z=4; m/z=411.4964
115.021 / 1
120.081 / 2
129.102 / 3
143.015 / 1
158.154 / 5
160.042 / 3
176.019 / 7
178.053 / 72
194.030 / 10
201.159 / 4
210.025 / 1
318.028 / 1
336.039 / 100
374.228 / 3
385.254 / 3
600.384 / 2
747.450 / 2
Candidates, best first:
#1 NLKELNAIFSKPLR - 60%
#2 anything else - 40%
Precursor neutral mass: 1641.956 Da
Identified fragments: 385.25 y3; 600.38 y5; 747.45 y6; 374.23 y6^2; 120.08 immonium F

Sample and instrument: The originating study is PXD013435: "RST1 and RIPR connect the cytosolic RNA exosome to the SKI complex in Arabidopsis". Species: Arabidopsis thaliana. Co-immunoprecipitation proteomics in Arabidopsis flower buds to identify partners of the cytosolic RNA exosome. GFP-tagged RST1, RIPR, RRP41, RRP45B/CER7 and RRP45A were used as baits, compared with control IPs (wild type or free GFP with anti-GFP antibodies, and anti-HA IPs). Sample conditions: strain: Col-0; material: flower buds. Proteolysis: trypsin. The instrument was Q Exactive.